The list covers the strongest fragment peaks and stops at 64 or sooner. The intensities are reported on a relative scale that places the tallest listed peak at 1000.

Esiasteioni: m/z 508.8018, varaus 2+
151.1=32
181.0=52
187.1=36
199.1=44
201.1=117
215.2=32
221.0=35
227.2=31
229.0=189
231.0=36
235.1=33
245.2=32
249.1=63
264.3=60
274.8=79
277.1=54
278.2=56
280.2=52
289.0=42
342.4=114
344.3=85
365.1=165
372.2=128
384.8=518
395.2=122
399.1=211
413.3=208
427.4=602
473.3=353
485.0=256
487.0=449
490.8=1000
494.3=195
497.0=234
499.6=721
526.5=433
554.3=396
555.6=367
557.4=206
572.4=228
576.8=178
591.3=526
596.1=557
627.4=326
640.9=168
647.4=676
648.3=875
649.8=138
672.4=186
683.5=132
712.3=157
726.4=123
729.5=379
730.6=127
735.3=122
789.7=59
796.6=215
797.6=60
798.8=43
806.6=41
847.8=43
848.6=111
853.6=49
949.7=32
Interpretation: EFLTVYIK[Label:2H(4)] (99%)
PTMs: a SILAC label on K8; Monoisotopic mass: 1015.5892 Da; Precursor error: -0.1 ppm; Matched intensity: 24%; Backbone bonds with an ion: 6 of 7; Protein: Exocyst complex component 4 (EXOC4, Q96A65); Observed mass: 1015.589 Da
Fragment matches: {"151.1": "y1", "249.1": "a2", "264.3": "y2", "277.1": "b2", "372.2": "b3-H2O", "427.4": "y3", "473.3": "b4-H2O", "499.6": "parent-H2O++", "526.5": "y4", "572.4": "b5-H2O", "627.4": "y5", "735.3": "b6-H2O", "848.6": "b7-H2O"}

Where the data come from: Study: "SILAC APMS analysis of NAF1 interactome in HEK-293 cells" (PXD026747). Source species: Homo sapiens. Conditions of this sample: strain: Flp-In T-REx 293; material: cells; time: 3 h induction. The digest was prepared with trypsin. Instrument = LTQ Orbitrap Elite. Low-resolution MS/MS; allow 0.5 m/z on fragment masses.